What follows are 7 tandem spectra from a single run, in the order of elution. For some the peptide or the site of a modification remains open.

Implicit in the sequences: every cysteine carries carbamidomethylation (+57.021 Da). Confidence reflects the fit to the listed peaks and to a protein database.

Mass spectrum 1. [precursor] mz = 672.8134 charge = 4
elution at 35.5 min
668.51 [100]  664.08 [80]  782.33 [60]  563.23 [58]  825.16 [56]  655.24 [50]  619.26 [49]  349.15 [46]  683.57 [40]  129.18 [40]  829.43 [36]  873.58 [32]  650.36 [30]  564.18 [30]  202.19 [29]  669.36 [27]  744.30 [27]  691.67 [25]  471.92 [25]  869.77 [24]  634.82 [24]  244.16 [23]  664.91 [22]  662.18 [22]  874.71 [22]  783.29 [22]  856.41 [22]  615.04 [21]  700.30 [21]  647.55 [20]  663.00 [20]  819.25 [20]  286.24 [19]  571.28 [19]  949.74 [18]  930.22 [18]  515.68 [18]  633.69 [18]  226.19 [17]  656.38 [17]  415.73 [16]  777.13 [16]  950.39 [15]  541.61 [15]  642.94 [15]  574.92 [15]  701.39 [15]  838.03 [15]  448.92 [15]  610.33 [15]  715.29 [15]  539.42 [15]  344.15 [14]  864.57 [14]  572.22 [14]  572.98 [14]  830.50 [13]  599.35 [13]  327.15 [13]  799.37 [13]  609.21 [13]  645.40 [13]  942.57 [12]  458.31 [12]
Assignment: TNKNSASSCDQEHQSALEEAKQPK selected as M+1 - 0.98
Annotation:
244.16,y2
571.28,y5
286.24,y5^2
700.30,y6
829.43,y7
942.57,y8
471.92,y8^2
683.57,y12^2
869.77,y15^2
949.74,y16^2
715.29,y19^3
744.30,y20^3
782.33,y21^3
825.16,y22^3
344.15,b3
458.31,b4
950.39,b9
838.03,b15^2
873.58,b16^2
930.22,b17^2
129.18,y1-H2O
226.19,y2-H2O
327.15,b3-NH3
599.35,b6-NH3
830.50,y7+i

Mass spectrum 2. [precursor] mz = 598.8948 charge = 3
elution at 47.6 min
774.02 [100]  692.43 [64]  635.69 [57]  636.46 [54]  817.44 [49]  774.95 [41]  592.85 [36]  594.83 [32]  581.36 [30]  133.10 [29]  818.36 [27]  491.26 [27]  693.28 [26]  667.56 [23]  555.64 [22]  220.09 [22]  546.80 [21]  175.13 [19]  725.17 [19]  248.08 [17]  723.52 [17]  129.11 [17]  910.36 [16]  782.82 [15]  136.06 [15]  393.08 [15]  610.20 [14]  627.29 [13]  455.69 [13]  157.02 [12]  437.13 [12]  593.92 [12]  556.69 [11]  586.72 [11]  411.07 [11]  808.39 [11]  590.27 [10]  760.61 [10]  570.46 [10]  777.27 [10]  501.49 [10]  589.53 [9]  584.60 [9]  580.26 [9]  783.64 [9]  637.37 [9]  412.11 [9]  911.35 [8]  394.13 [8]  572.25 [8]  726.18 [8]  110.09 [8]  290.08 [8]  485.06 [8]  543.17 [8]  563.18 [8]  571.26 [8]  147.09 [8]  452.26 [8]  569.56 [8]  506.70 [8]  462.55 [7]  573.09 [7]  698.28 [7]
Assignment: CSYLCEAGKDCCDR selected as M+1 - 0.99
Annotation:
175.13,y1
290.08,y2
610.20,y4
725.17,y5
910.36,y7
455.69,y7^2
491.26,y8^2
555.64,y9^2
635.69,y10^2
692.43,y11^2
774.02,y12^2
817.44,y13^2
248.08,b2
411.07,b3
157.02,y1-H2O
393.08,b3-H2O
133.10,a1
220.09,a2
136.06,imm(Y)
726.18,y5+i
911.35,y7+i

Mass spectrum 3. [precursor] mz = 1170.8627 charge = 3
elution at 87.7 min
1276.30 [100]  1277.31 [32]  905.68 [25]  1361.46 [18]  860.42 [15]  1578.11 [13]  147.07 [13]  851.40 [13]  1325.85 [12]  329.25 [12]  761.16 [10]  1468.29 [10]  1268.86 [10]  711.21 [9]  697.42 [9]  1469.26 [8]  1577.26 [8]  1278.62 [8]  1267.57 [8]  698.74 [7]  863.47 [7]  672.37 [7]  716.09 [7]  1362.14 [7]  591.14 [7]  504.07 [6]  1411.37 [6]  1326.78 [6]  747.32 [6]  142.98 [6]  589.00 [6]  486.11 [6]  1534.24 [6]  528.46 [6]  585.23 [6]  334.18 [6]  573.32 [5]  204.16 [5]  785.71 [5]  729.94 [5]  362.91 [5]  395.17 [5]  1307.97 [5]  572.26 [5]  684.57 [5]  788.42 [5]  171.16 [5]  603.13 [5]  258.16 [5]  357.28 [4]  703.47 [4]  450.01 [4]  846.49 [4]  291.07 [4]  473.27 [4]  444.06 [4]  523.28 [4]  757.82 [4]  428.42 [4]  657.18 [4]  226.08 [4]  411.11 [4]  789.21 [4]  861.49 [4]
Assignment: VSGISMDVAVPENTGQDSAREVEQCTCPPGYR selected as M+1 - 0.85
Annotation:
395.17,y3
1267.57,y10
905.68,y15^2
1276.30,y22^2
1325.85,y23^2
1361.46,y24^2
1468.29,y26^2
1577.26,y28^2
357.28,b4
444.06,b5
860.42,b9
572.26,y5-NH3
226.08,b3-H2O
672.37,b7-H2O
329.25,a4
1578.11,b30-H2O^2 or b30-NH3^2
861.49,b9+i

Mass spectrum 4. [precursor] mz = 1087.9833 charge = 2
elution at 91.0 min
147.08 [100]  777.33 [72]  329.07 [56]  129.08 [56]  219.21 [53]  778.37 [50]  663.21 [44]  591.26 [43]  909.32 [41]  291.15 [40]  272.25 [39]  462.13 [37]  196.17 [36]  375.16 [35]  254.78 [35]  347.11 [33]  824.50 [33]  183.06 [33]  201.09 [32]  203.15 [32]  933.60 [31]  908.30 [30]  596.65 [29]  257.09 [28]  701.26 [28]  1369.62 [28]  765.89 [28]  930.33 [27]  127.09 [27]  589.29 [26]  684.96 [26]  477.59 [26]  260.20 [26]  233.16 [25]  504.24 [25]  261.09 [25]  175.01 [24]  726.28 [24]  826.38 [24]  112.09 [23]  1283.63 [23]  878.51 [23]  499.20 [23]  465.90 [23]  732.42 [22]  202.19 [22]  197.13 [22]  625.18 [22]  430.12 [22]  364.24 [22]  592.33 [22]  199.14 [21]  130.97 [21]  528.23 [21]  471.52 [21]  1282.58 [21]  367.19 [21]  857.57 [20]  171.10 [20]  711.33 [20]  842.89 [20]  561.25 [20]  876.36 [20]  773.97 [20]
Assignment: M[Oxidation]LNSNTESPYLMWN[Deamidated]NSTR - 0.70; or M[Oxidation]LNSNTESPYLMWNN[Deamidated]STR - 0.10; or M[Oxidation]LNSNTESPYLMWNNSTR selected as M+1 - 0.10
Annotation under the best match:
175.01,y1
909.32,y7
1282.58,y10
1369.62,y11
857.57,y14^2
375.16,b3
462.13,b4
876.36,b8-NH3
233.16,a2
347.11,a3

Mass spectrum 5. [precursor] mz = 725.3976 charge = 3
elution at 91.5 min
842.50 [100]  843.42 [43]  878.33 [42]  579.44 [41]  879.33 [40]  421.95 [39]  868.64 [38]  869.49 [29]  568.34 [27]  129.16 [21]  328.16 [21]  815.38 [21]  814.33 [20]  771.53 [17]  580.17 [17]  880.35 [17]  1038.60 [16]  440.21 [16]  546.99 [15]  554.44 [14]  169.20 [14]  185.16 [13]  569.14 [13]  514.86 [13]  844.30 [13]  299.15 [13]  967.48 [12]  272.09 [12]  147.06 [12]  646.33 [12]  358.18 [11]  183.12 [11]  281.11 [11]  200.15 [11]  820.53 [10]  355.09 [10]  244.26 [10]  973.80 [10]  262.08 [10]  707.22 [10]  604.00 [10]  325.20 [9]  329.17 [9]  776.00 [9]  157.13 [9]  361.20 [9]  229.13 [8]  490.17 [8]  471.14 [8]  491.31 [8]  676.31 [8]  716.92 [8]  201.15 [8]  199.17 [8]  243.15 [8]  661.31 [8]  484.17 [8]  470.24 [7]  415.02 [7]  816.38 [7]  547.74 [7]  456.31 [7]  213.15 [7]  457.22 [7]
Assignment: GVDFAPKDHPAPVPGLLSLSR selected as M+1 - 0.99
Annotation:
262.08,y2
842.50,y8
421.95,y8^2
1038.60,y10
604.00,y12^2
878.33,y17^2
157.13,b2
272.09,b3
490.17,b5
967.48,b9
484.17,b9^2
568.34,b11^2
129.16,a2
244.26,a3 or y2-H2O
358.18,b7^2 or y3-NH3
843.42,y8+i

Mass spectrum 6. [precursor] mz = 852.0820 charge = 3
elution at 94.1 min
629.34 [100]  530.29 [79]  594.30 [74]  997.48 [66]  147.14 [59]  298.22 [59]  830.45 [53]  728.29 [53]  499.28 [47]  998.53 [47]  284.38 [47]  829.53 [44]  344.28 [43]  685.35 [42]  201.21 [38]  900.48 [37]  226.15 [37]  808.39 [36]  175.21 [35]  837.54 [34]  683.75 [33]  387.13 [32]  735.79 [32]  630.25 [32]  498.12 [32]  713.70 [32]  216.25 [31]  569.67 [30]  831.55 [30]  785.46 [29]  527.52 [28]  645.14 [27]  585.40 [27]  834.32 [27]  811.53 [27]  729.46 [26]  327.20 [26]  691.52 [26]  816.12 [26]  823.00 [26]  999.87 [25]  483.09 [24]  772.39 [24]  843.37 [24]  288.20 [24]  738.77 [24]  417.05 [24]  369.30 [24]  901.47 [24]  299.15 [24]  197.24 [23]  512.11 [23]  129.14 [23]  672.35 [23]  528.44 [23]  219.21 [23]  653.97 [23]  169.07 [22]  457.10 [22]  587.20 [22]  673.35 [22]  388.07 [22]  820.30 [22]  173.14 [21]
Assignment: TNQLEDTYGM[Oxidation]SAATGPATVVQNLR selected as M+1 - 0.99
Annotation:
175.21,y1
288.20,y2
530.29,y4
629.34,y5
728.29,y6
829.53,y7
900.48,y8
997.48,y9
499.28,y9^2
216.25,b2
344.28,b3
457.10,b4
811.53,y7-H2O
327.20,b3-NH3
630.25,y5+i
729.46,y6+i
901.47,y8+i
998.53,y9+i

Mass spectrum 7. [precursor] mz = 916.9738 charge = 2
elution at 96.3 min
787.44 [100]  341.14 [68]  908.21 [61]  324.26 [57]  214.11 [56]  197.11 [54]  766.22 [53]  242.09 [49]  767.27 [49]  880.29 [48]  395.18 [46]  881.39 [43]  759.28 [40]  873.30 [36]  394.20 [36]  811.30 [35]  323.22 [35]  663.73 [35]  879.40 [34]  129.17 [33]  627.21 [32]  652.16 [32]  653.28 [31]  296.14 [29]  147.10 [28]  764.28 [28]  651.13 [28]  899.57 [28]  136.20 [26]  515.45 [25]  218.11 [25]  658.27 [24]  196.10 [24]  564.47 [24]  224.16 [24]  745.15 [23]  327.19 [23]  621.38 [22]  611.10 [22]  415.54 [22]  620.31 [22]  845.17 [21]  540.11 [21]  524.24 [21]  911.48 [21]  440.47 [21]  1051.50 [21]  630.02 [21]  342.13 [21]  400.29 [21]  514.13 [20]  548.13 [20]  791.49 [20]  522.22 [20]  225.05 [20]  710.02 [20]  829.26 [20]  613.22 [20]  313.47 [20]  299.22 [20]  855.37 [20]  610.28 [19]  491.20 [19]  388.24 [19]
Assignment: QLVAQSGVAVIDCSWAK selected as M+1 - 0.99
Annotation:
147.10,y1
218.11,y2
491.20,y4
651.13,y5
766.22,y6
879.40,y7
242.09,b2
341.14,b3
540.11,b5
627.21,b6
224.16,b2-H2O
323.22,b3-H2O
394.20,b4-H2O
395.18,b4-NH3
522.22,b5-H2O
610.28,b6-NH3
214.11,a2

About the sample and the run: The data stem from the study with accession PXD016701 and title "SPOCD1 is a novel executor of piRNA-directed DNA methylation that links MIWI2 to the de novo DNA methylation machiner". The sample was prepared from Mus musculus. Recorded for this sample: material: foetal testis; time: embryonic day 16.5; genotype: wild type; treatment: benzonase; extract: anti-HA immunoprecipitation. Proteins were subjected to digestion with trypsin. Fragmentation: HCD; instrument: Orbitrap Fusion Lumos. Fragments were measured at unit resolution, so match them within 0.5 m/z.